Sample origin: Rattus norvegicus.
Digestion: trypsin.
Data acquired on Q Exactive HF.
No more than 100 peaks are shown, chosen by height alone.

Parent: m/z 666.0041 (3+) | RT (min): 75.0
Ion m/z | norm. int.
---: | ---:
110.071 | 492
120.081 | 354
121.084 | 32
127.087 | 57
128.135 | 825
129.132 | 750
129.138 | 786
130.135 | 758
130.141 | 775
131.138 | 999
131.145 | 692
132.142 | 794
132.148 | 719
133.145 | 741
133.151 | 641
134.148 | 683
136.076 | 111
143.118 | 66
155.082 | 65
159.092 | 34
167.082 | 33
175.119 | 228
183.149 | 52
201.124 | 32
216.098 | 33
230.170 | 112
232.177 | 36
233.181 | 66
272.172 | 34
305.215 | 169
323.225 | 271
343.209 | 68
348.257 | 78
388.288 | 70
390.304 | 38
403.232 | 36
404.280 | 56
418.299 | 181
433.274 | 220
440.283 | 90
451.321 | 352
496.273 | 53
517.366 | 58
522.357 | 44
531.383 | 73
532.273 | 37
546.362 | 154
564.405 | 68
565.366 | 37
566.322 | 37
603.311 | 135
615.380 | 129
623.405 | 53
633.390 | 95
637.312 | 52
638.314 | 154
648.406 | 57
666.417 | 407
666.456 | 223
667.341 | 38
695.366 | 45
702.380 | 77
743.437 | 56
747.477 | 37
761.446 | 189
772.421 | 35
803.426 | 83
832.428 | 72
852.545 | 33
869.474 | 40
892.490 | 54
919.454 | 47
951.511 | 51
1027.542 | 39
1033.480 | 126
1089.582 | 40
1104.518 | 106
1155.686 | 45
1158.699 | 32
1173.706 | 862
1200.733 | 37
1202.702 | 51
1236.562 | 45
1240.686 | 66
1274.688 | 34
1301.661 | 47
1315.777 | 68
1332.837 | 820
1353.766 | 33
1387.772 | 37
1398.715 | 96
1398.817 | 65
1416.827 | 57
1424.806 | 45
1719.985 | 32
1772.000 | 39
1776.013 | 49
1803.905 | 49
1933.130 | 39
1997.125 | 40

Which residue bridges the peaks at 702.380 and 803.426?
It works out to 101.046, which fits threonine (T) (residue mass 101.048).

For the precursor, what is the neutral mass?
With 1.00728 as the proton mass, (m/z − 1.00728) × 3 = 1994.990 Da.

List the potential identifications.
[TMTpro]-QISQMADDTVAELDR
Estimated probability: 0.99
Alternatives: n/a

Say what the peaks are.
y1 at 175.119, y3 at 403.232, y4 at 532.273, y5 at 603.311, y6 at 702.380, y7 at 803.426, y9 at 1033.480, y10 at 1104.518, b1 at 433.274, b2 at 546.362, b3 at 633.390, b4 at 761.446, b5 at 892.490, b3-H2O at 615.380, b4-H2O at 743.437, cleaved tag at 305.215, reporter ion at 128.135, reporter ion at 129.132, reporter ion at 129.138, reporter ion at 130.135, reporter ion at 130.141, reporter ion at 131.138, reporter ion at 131.145, reporter ion at 132.142, reporter ion at 132.148, reporter ion at 133.145, reporter ion at 133.151, reporter ion at 134.148

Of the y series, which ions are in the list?
y1, y3, y4, y5, y6, y7, y9 and y10.

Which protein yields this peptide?
Ribosome-recycling factor, mitochondrial (Mrrf, Q5RKI9), residues 237 to 251.

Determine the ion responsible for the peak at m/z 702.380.
m/z 702.380 corresponds to y6, i.e. the last 6 residues (VAELDR), charge 1+.

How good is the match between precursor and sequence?
Calculated m/z 666.0041 implies an error of +0.1 ppm.